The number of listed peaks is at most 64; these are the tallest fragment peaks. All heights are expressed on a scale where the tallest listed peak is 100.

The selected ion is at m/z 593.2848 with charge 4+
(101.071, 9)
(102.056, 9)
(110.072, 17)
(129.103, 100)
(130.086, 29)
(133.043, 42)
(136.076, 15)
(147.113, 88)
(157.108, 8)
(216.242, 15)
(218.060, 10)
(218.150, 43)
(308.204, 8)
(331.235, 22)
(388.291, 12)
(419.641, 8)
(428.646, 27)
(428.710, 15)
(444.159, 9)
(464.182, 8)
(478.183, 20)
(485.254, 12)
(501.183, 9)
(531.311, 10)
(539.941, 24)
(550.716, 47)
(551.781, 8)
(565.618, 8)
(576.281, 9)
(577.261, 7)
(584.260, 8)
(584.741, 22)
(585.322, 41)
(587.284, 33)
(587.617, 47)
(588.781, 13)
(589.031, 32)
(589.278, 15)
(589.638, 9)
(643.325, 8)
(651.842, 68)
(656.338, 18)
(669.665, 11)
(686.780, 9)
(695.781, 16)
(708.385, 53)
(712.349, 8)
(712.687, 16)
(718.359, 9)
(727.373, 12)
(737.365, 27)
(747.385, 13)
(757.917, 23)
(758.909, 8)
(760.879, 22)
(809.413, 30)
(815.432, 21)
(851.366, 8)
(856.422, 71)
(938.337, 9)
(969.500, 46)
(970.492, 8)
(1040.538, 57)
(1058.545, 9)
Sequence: C[+57.0215]GQEEHDVLLSNEEDRKVGR - very likely, 90%
Mods: carbamidomethylation on C1
Elemental formula: C95H156N32O37S
Protein match: Testin (Tes, Q921W7)
Protein positions: 46-65
Organism: Mus musculus
Observed mass: 2369.110 Da
Order not shown by the fragments: Q3-E5, L10-S11, N12-D15, R16-R20
Annotation: 308.204 (y5 2+), 551.781 (y9 2+), 651.842 (y11 2+), 708.385 (y12 2+), 757.917 (y13 2+), 815.432 (y14 2+), 589.638 (y15 3+), 718.359 (y18 3+), 737.365 (y19 3+), 218.060 (b2), 428.646 (b7 2+), 478.183 (b8 2+), 157.108 (y1-H2O), 643.325 (y11-NH3 2+), 419.641 (b7-H2O 2+), 938.337 (b8-NH3), 133.043 (a1), 588.781 (parent-H2O 4+), 589.031 (parent-NH3 4+), 101.071 (imm(Q)), 102.056 (imm(E)), 110.072 (imm(H)), 589.278 (parent-NH3 4+ isotope)
Likely co-fragmented peptide: RQELEAELAK, charge 2, m/z 593.83; its peaks: 147.113 (y1), 218.150 (y2), 331.235 (y3), 531.311 (y5), 656.338 (b5), 727.373 (b6), 856.422 (b7), 969.500 (b8), 1040.538 (b9)

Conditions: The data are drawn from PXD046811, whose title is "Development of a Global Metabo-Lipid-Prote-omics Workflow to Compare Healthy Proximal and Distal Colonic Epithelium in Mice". organism=Mus musculus. Experimental condition: genotype: wild type; health: healthy. The protein sample was treated with trypsin for digestion. The instrument in this experiment was Q Exactive HF-X; ions were fragmented by HCD.